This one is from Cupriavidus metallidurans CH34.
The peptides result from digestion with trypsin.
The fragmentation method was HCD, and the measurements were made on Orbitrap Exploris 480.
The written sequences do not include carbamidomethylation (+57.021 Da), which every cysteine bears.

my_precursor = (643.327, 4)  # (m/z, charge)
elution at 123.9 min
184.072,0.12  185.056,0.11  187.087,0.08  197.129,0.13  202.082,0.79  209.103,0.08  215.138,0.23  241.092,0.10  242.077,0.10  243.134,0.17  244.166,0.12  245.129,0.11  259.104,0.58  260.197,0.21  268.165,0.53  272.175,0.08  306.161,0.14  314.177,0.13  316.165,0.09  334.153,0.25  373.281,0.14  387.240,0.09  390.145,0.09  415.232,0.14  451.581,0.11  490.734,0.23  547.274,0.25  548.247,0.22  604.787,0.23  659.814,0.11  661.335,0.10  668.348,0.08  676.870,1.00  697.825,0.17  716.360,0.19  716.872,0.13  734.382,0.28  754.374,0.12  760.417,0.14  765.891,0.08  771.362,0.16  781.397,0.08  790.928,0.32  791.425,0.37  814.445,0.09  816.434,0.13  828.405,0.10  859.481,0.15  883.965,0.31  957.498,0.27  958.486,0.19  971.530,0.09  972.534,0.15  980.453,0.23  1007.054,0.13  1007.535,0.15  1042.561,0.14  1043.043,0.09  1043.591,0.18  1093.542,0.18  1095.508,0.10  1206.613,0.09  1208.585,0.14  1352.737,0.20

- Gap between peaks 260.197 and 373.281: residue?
  Spacing 113.084 -> leucine or isoleucine (L/I), residue mass 113.084.

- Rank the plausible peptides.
  NSGMPAVFWLDPYRPHEAELIK, high

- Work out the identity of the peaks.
  b2-H2O	184.072
b2-NH3	185.056
b2	202.082
internal EL-CO	215.138
b3-H2O	241.092
b3-NH3	242.077
internal EL	243.134
b3	259.104
y2	260.197
internal PAV	268.165
internal FW-CO	306.161
internal FW	334.153
y3	373.281
b4	390.145
internal PAVF	415.232
y11^3+	451.581
y11^2+	676.870
y12^2+	734.382
y13^2+	790.928
y13^2+ isotope	791.425
y14^2+	883.965
y15^2+	957.498
y17^2+	1042.561
y11	1352.737

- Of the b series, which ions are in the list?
  b2, b3 and b4.

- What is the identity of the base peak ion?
  Peak m/z 676.870 -> y11^2+: the last 11 residues (PYRPHEAELIK), charge 2+.

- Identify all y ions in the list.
  y2, y3, y11, y12, y13, y14, y15 and y17.